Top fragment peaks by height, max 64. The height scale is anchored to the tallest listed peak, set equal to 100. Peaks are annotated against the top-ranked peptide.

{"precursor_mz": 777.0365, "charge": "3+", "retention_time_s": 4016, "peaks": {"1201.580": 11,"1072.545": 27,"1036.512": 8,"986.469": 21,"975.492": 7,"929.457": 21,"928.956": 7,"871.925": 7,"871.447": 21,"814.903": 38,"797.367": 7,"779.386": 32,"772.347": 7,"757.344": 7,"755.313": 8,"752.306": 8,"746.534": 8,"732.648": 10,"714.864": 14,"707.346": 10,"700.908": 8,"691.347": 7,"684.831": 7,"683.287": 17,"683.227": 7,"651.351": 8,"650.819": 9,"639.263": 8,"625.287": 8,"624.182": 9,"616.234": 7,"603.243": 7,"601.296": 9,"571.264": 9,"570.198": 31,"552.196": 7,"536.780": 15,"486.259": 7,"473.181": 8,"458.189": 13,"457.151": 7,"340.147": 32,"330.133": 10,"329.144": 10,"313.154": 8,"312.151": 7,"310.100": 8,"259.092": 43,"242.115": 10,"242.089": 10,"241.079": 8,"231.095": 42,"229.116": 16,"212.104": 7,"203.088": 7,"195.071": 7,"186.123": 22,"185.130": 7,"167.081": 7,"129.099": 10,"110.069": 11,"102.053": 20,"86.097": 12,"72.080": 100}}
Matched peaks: 975.492 -> y8, 1072.545 -> y9, 536.780 -> y9++, 1201.580 -> y10, 601.296 -> y10++, 714.864 -> y12++, 779.386 -> y13++, 814.903 -> y14++, 871.447 -> y15++, 928.956 -> y16++, 986.469 -> y17++, 259.092 -> b2, 473.181 -> b4, 772.347 -> b7, 241.079 -> b2-H2O, 340.147 -> b3-H2O, 570.198 -> b5-H2O, 683.287 -> b6-H2O, 102.053 -> a1, 231.095 -> a2, 185.130 -> int(IA), 229.116 -> int(EV), 329.144 -> int(AEQ), 72.080 -> imm(V), 86.097 -> imm(L/I)
Rank 1: EEVDDIAEQVEPDDEDLLKK
Probability correct: 0.99
Alternatives: -
Molecular formula: C98H157N23O42
Monoisotopic mass: 2328.0856 Da
Matched intensity: 62%
Bonds covered: 10 of 19
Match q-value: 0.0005

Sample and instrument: The sample analysed here came from Haloferax mediterranei ATCC 33500. Sample conditions: strain: R-4 (ATCC 33500); material: membrane fraction (detergent micelles); genotype: wild type; treatment: anaerobic with 50 mM nitrate (denitrifying); time: 6 days anaerobic incubation; medium: 20% salt water with 0.5% yeast extract; extract: Triton X-100 solubilised membrane proteins; method: reversed-phase peptide LC, positive ESI QTOF, Auto MS/MS. The proteins were cleaved with trypsin. Fragmentation was carried out by CID.